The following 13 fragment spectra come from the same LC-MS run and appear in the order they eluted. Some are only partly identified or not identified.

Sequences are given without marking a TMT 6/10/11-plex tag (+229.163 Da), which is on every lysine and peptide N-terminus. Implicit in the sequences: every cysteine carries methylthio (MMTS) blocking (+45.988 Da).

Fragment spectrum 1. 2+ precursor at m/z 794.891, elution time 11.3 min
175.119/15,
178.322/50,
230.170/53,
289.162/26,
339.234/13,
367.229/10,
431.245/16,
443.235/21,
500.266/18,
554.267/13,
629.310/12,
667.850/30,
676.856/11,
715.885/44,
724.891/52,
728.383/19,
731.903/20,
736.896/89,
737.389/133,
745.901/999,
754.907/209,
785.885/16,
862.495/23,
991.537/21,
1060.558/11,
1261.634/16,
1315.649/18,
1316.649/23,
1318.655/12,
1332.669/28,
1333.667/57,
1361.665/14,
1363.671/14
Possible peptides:
1) SNS[Phospho]ESKENR, probable, 95%
Formula: C55[13C]8H108N17[15N]2O26P
Species: Mus musculus
Annotation: 175.119 is y1, 230.170 is intact tag, 289.162 is y2, 431.245 is b2, 500.266 is b3-H3PO4, 629.310 is b4-H3PO4, 745.901 is precursor-H3PO4++, 785.885 is precursor-H2O++, 862.495 is y5, 991.537 is y6, 1060.558 is y7-H3PO4

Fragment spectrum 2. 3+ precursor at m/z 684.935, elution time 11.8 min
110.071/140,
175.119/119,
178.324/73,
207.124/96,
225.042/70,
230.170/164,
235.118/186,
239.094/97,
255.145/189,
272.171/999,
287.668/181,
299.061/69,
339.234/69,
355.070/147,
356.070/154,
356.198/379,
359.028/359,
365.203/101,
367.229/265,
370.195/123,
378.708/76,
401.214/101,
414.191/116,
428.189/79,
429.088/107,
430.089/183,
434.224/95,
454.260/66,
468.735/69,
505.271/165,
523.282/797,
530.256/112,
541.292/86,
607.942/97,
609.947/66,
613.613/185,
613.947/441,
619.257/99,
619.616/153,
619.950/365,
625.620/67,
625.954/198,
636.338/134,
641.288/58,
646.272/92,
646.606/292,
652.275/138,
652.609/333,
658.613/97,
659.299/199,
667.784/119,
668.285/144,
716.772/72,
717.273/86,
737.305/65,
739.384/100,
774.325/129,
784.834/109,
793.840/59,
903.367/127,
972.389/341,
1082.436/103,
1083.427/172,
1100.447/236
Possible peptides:
1) HSS[Phospho]PHQS[Phospho]EDEEEPR, secure, 98%
Formula: C74[13C]4H120N23[15N]O37P2
Species: Mus musculus
Annotation: 110.071 is Imm-H, 175.119 is y1, 207.124 is internal PH-CO, 230.170 is intact tag, 235.118 is internal PH, 255.145 is y2-NH3, 272.171 is y2, 339.234 is a1, 367.229 is b1, 401.214 is y3, 428.189 is b5++, 454.260 is b2, 523.282 is b3-H3PO4, 530.256 is y4, 619.257 is y10-H3PO4++, 641.288 is y5-H2O, 652.275 is precursor-H3PO4+++, 659.299 is y5, 667.784 is y11-H3PO4++, 668.285 is y11-H3PO4++ isotope, 716.772 is y11++, 717.273 is y11++ isotope, 774.325 is y6, 903.367 is y7, 972.389 is y8-H3PO4, 1100.447 is y9-H3PO4

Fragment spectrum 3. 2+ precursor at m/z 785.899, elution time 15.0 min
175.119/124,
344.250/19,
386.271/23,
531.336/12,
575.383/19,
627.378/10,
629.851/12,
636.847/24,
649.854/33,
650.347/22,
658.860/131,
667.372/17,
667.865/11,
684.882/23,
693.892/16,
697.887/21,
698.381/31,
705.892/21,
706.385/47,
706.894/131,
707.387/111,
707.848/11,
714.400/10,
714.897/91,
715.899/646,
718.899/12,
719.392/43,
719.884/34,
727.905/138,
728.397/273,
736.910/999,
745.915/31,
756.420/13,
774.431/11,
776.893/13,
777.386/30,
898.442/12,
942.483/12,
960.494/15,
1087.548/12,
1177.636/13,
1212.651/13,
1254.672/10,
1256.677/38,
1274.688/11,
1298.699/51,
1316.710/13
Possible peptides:
1) RATSEGES[Phospho]LRR, probable, 85%
Formula: C57[13C]4H109N21[15N]O24P
Species: Mus musculus
Annotation: 175.119 is y1, 386.271 is b1, 627.378 is b4-H2O, 649.854 is b10-H3PO4++, 736.910 is precursor-H3PO4++, 756.420 is b5-H2O, 774.431 is b5, 776.893 is precursor-H2O++, 777.386 is precursor-NH3++, 942.483 is b7-H2O, 960.494 is b7, 1087.548 is y10-H3PO4, 1298.699 is b10-H3PO4

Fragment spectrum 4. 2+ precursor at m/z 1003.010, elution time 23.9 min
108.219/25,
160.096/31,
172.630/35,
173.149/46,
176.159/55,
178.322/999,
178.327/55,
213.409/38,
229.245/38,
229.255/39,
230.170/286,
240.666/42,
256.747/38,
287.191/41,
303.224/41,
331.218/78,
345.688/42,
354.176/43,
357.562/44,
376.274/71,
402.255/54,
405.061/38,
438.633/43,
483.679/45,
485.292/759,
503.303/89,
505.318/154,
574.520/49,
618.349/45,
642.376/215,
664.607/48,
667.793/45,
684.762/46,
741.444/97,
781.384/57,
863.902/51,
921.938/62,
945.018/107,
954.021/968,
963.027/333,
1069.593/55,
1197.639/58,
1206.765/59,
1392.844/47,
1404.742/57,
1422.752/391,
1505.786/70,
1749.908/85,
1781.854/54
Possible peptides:
1) TAT[Phospho]PQQAQEVHEK, secure, 99%
Formula: C77[13C]8H140N21[15N]2O30P
Species: Mus musculus
Annotation: 230.170 is intact tag, 303.224 is a1, 331.218 is b1, 354.176 is internal PQQ, 376.274 is y1, 402.255 is b2, 485.292 is b3-H3PO4, 505.318 is y2, 642.376 is y3, 741.444 is y4, 954.021 is precursor-H3PO4++, 1197.639 is y8, 1404.742 is y10-H2O, 1422.752 is y10, 1505.786 is y11-H3PO4

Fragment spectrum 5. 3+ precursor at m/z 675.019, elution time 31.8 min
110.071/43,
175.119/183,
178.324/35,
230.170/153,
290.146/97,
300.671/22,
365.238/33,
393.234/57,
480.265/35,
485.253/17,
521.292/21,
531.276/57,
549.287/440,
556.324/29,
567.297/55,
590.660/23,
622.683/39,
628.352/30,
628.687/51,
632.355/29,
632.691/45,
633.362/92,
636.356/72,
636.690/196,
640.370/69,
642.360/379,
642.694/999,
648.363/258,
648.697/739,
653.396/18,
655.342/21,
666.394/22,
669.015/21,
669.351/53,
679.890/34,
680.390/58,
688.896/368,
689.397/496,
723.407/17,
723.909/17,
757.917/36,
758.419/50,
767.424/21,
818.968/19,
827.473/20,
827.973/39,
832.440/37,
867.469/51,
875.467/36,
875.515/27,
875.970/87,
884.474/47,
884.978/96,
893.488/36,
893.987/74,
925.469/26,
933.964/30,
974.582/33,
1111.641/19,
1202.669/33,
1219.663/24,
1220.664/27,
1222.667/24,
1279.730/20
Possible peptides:
1) YSS[Phospho]PPAHVKVEDR, secure, 99%
Formula: C81[13C]8H142N21[15N]2O28P
Species: Mus musculus
Annotation: 110.071 is Imm-H, 175.119 is y1, 230.170 is intact tag, 290.146 is y2, 365.238 is a1, 393.234 is b1, 480.265 is b2, 549.287 is b3-H3PO4, 556.324 is y7++, 640.370 is y9++, 642.360 is precursor-H3PO4+++, 669.015 is precursor-H2O+++, 679.890 is y10-H2O++, 688.896 is y10++, 689.397 is y10++ isotope, 723.407 is y11-H3PO4++, 723.909 is y11-H3PO4++ isotope, 875.515 is y5, 974.582 is y6, 1111.641 is y7, 1279.730 is y9

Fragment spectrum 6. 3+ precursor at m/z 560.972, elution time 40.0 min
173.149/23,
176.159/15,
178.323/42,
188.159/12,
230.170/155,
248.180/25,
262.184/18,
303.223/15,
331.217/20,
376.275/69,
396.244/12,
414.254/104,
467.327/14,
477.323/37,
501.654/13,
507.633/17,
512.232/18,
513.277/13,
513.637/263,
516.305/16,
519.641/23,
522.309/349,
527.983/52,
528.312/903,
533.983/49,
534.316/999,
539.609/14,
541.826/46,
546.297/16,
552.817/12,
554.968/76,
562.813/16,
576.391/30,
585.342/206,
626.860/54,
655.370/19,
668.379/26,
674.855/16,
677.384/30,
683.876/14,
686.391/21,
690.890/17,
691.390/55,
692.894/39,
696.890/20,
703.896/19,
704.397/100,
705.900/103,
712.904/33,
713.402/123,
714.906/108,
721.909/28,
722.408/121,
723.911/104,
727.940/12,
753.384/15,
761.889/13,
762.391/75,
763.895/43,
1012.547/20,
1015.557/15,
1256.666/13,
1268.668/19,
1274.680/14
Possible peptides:
1) TT[Phospho]SCKVTK, secure, 98%
Formula: C60[13C]12H129N13[15N]3O22PS2
Species: Mus musculus
Annotation: 230.170 is intact tag, 303.223 is a1, 331.217 is b1, 376.275 is y1, 414.254 is b2-H3PO4, 467.327 is y4++, 477.323 is y2, 512.232 is b2, 528.312 is precursor-H3PO4+++, 541.826 is y5++, 554.968 is precursor-H2O+++, 576.391 is y3, 585.342 is y6++, 626.860 is y7-H3PO4++

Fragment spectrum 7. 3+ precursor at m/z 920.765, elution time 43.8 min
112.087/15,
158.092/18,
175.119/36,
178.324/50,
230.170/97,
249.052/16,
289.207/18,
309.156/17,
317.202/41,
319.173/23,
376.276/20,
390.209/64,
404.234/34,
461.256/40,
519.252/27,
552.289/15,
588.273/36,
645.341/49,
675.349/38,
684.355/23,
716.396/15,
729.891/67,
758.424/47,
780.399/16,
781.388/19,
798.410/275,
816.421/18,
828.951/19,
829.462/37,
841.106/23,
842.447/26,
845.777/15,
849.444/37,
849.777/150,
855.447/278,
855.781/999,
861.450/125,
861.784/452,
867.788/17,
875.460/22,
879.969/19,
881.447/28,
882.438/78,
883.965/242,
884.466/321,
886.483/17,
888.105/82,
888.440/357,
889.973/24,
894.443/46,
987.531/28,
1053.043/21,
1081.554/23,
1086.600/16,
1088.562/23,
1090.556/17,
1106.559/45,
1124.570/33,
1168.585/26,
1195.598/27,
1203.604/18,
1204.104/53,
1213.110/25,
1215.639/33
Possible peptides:
1) SSGPSLAGTVESRPQT[Phospho]PLS[Phospho]EASGR, probable, 90%
2) SSGPSLAGTVES[Phospho]RPQTPLS[Phospho]EASGR, outside chance, 10%
These differ only in where the modification sits.
Formula: C105[13C]4H185N32[15N]O46P2
Species: Mus musculus
Annotation for the first candidate: 112.087 is Imm-R-NH3, 158.092 is y1-NH3, 175.119 is y1, 230.170 is intact tag, 289.207 is a1, 317.202 is b1, 319.173 is y3, 390.209 is y4, 404.234 is b2, 461.256 is b3, 519.252 is y5, 588.273 is y6-H3PO4, 645.341 is b5, 729.891 is b13++, 758.424 is b6, 798.410 is y8-H3PO4, 829.462 is b7, 842.447 is b15++, 883.965 is b16-H3PO4++, 884.466 is b16-H3PO4++ isotope, 886.483 is b8, 888.105 is precursor-H3PO4+++, 987.531 is b9, 1086.600 is b10, 1215.639 is b11

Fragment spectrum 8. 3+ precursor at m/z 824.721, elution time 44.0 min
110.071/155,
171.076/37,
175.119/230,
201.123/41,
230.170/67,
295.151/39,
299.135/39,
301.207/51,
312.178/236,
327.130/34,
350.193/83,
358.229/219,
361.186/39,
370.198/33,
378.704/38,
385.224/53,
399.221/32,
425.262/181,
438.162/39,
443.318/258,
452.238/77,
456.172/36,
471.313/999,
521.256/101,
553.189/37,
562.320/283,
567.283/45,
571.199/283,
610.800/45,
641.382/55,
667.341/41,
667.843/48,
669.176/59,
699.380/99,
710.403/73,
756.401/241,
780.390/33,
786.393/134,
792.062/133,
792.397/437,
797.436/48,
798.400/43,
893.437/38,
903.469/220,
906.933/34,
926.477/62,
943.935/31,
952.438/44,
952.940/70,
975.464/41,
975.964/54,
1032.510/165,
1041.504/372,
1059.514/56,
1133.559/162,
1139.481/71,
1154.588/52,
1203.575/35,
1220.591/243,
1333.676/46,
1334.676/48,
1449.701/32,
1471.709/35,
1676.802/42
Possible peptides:
1) Y[Phospho]VAICHPLLY[Phospho]TIIM[Oxidation]SQR, uncertain, 45%
2) PS[Phospho]SFTFPGDSDSLQRQTHR, outside chance, 10%
The evidence is split between these peptides.
Annotation for the first candidate: 110.071 is Imm-H, 175.119 is y1, 610.800 is y9++, 667.341 is y10++, 667.843 is y10++ isotope, 756.401 is b4, 906.933 is y14-NH3++, 1220.591 is y9, 1333.676 is y10, 1334.676 is y10 isotope

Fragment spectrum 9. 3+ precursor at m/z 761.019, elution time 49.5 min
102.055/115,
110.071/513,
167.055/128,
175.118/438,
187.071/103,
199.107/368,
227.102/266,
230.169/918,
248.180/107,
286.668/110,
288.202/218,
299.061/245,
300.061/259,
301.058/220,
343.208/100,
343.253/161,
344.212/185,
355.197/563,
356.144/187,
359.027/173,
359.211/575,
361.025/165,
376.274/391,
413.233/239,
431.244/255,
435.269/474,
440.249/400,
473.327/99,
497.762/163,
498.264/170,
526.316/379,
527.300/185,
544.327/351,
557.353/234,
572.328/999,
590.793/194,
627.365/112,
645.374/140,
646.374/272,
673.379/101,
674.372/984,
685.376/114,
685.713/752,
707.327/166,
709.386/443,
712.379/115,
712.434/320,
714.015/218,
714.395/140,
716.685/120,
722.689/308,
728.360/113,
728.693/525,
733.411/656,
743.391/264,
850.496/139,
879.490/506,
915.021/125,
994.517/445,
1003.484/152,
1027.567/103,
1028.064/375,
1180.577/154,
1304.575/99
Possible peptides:
1) NSITS[Phospho]SSDGEDGLHHFLR, favoured, 70%
2) NSITSS[Phospho]SDGEDGLHHFLR, outside chance, 15%
3) NSITSSS[Phospho]DGEDGLHHFLR, outside chance, 15%
These differ only in where the modification sits.
Species: Mus musculus
Annotation for the first candidate: 102.055 is Imm-E, 110.071 is Imm-H, 175.118 is y1, 187.071 is internal GE, 230.169 is intact tag, 286.668 is y4++, 288.202 is y2, 344.212 is b1, 355.197 is y5++, 413.233 is b2-H2O, 431.244 is b2, 435.269 is y3, 440.249 is y7++, 497.762 is y8++, 498.264 is y8++ isotope, 526.316 is b3-H2O, 527.300 is b3-NH3, 544.327 is b3, 572.328 is y4, 590.793 is y10++, 627.365 is b4-H2O, 645.374 is b4, 709.386 is y5, 714.395 is b5-H3PO4, 728.360 is precursor-H3PO4+++, 879.490 is y7, 994.517 is y8, 1003.484 is b8-H3PO4, 1180.577 is y10, 1304.575 is b11-H3PO4

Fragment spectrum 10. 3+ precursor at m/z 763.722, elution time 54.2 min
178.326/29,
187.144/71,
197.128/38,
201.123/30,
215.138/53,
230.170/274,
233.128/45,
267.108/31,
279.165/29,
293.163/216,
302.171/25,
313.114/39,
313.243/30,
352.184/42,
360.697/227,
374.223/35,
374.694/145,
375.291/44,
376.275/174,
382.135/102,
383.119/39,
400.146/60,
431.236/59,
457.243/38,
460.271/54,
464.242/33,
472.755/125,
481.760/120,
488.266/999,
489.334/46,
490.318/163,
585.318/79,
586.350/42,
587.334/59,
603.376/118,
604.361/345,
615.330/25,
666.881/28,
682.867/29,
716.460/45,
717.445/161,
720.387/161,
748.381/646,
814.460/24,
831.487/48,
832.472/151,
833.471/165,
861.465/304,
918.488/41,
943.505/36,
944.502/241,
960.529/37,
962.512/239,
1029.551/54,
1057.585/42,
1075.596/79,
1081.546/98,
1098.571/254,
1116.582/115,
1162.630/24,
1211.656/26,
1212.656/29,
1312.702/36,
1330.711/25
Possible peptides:
1) SGNPYITLSS[Phospho]QDINNK, probable, 95%
Formula: C90[13C]8H160N23[15N]2O35P
Species: Mus musculus
Annotation: 187.144 is internal IT-CO, 197.128 is internal IT-H2O, 201.123 is internal LS, 215.138 is internal IT, 230.170 is intact tag, 302.171 is internal TLS, 374.223 is b2, 376.275 is y1, 460.271 is a3, 488.266 is b3, 490.318 is y2, 585.318 is b4, 586.350 is y3-H2O, 587.334 is y3-NH3, 604.361 is y3, 717.445 is y4, 720.387 is a5, 748.381 is b5, 814.460 is y5-H2O, 832.472 is y5, 833.471 is a6, 861.465 is b6, 943.505 is y6-NH3, 944.502 is b7-H2O, 960.529 is y6, 962.512 is b7, 1029.551 is y7-H3PO4, 1057.585 is b8-H2O, 1075.596 is b8, 1116.582 is y8-H3PO4, 1162.630 is b9, 1330.711 is y10-H3PO4

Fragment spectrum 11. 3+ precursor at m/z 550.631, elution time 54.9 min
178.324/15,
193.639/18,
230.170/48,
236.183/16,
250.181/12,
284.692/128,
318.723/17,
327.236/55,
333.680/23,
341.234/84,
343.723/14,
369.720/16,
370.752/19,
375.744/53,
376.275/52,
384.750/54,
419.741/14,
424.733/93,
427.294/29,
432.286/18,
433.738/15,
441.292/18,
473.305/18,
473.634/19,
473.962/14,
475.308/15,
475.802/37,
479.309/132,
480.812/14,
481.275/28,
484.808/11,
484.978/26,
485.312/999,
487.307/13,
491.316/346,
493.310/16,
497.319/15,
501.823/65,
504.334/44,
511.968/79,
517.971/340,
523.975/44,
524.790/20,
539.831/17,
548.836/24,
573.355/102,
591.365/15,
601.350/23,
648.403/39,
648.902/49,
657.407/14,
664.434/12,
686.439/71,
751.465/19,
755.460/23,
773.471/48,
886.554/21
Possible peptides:
1) RLS[Phospho]LSLS[Phospho]QK, probable, 95%
Formula: C60[13C]8H124N16[15N]2O24P2
Species: Mus musculus
Annotation: 193.639 is b1++, 230.170 is intact tag, 250.181 is b2++, 284.692 is b3-H3PO4++, 333.680 is b3++, 341.234 is b4-H3PO4++, 343.723 is y4-H3PO4++, 376.275 is y1, 384.750 is b5-H3PO4++, 424.733 is b5-H2O++, 433.738 is b5++, 441.292 is b6-H3PO4++, 481.275 is b6-H2O++, 487.307 is y2-NH3, 504.334 is y2, 517.971 is precursor-H3PO4+++, 524.790 is b7-H3PO4++, 573.355 is y3-H3PO4, 686.439 is y4-H3PO4, 773.471 is y5-H3PO4, 886.554 is y6-H3PO4

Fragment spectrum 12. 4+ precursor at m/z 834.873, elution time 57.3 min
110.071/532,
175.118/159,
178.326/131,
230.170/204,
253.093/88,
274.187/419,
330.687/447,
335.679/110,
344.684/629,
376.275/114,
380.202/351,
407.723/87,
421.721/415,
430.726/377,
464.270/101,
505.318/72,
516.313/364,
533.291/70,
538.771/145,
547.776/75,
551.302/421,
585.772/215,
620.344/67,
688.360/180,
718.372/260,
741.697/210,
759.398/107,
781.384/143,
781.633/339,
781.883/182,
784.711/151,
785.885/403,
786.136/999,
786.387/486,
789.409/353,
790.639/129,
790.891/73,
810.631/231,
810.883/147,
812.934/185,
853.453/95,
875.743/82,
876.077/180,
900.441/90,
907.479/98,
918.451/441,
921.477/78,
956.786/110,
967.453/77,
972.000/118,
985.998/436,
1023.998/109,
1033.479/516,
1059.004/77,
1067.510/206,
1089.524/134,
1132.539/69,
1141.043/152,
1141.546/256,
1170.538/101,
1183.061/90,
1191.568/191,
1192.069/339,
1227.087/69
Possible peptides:
1) FSSHAT[Phospho]FSLSGRS[Phospho]PSVEHDEASDLEVR, outside chance, 20%
2) FSSHATFS[Phospho]LSGRS[Phospho]PSVEHDEASDLEVR, outside chance, 15%
3) FSSHAT[Phospho]FSLS[Phospho]GRSPSVEHDEASDLEVR, outside chance, 15%
4) FSSHATFS[Phospho]LS[Phospho]GRSPSVEHDEASDLEVR, outside chance, 10%
These differ only in where the modification sits.
Annotation for the first candidate: 110.071 is Imm-H, 175.118 is y1, 230.170 is intact tag, 253.093 is internal HD, 274.187 is y2, 335.679 is b4-H2O++, 344.684 is b4++, 380.202 is b5++, 421.721 is b6-H3PO4++, 464.270 is b2, 516.313 is y4, 533.291 is b3-H2O, 538.771 is b8-H3PO4++, 551.302 is b3, 585.772 is y10++, 688.360 is b4, 718.372 is y6, 759.398 is b5, 789.409 is y7, 900.441 is y8-H2O, 918.451 is y8, 1033.479 is y9, 1170.538 is y10

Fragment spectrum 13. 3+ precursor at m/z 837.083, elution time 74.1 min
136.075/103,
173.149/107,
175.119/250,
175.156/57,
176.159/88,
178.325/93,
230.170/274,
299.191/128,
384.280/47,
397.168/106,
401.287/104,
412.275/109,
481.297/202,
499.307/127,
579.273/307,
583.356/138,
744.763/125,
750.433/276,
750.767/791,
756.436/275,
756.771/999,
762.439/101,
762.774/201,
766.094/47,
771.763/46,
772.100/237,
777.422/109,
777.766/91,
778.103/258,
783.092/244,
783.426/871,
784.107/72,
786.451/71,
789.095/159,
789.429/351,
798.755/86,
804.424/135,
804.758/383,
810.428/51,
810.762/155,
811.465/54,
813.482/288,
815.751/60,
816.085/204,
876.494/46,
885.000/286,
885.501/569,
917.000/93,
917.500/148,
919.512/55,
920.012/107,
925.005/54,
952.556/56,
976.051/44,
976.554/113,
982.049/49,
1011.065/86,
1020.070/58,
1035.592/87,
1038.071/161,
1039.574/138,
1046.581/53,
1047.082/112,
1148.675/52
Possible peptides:
1) S[Phospho]LS[Phospho]PTYIELM[Oxidation]RPVSELIR, uncertain, 55%
2) S[Phospho]LSPTY[Phospho]IELM[Oxidation]RPVSELIR, outside chance, 30%
3) S[Phospho]LSPT[Phospho]YIELM[Oxidation]RPVSELIR, outside chance, 5%
These differ only in where the modification sits.
Species: Mus musculus
Annotation for the first candidate: 136.075 is Imm-Y, 175.119 is y1, 230.170 is intact tag, 397.168 is b1, 401.287 is y3, 412.275 is b2-H3PO4, 579.273 is b3-H3PO4, 804.424 is precursor-H3PO4+++, 804.758 is precursor-H3PO4+++ isotope, 813.482 is y7, 815.751 is precursor-CH4SO+++, 885.000 is y15-CH4SO++, 885.501 is y15-CH4SO++ isotope, 917.000 is y15++, 917.500 is y15++ isotope, 952.556 is y8-NH3

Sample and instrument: Sample: Mus musculus. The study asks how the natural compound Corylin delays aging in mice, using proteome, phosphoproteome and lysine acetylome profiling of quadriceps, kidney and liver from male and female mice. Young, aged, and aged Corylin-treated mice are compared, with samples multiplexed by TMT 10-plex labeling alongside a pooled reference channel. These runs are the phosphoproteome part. Conditions of this sample: strain: C57BL/6J; material: quadriceps muscle; extract: TiO2 phosphopeptide enrichment (acetyl-lysine flow-through); sex: female; mixed groups: young, aged, aged + Corylin, pooled reference. Protease for the digest: trypsin. Recorded on Orbitrap Fusion Lumos.